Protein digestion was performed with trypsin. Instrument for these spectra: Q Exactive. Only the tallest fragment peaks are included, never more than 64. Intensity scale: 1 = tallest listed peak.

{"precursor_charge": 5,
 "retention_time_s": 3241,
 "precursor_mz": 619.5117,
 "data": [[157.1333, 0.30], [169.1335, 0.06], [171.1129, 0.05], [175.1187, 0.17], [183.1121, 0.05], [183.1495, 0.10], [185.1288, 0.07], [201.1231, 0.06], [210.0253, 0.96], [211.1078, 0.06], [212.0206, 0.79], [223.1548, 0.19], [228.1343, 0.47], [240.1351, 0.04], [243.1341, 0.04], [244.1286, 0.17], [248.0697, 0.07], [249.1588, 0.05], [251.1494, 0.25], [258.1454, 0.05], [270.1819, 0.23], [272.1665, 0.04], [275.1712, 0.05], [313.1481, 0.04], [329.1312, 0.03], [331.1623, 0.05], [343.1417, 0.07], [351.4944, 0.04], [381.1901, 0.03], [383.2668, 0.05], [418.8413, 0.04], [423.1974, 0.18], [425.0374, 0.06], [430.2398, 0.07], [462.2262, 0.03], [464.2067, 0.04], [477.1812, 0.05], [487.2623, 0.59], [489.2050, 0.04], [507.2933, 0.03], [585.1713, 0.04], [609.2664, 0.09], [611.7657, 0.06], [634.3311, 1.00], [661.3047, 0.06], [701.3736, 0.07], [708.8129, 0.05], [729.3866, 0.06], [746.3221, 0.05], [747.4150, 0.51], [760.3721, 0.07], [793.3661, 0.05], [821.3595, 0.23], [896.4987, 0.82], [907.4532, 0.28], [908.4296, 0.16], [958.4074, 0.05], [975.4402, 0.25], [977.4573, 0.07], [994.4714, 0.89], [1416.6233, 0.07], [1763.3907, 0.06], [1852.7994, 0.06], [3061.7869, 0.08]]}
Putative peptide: ALSDHHVYLEGTLLKPNMVTAGHSC[+57.0215]SQK (prob. 0.90)
Formula: C133H213N39O42S2
Theoretical neutral mass: 3092.5172 Da
Matched intensity: 11%
Bonds covered: 9 of 27
Order not fixed by the main ion series: A1-L2, S3-H6, L9-K15, P16-V19, T20-G22, S24-S26, Q27-K28
Fragment annotation: y2 +QK (275.1712); y5 +SC[+57.0215]S (609.2664); y6 +H (746.3221); y9 +TAG (975.4402); y13 (1416.6233); y13++ (708.8129); b2 +AL (185.1288); b6 (661.3047); b6++ (331.1623); b7 +V (760.3721); b8++ +Y (462.2262); y2-NH3 (258.1454); y9-NH3 (958.4074); a2 (157.1333)
Likely also present: SGVSC[+57.0215]IFGPGTR/2 at m/z 619.30, with y1 (175.1187); b3 (244.1286); y4 (430.2398); y5 (487.2623); y6 (634.3311); y7 (747.4150); y9 (994.4714)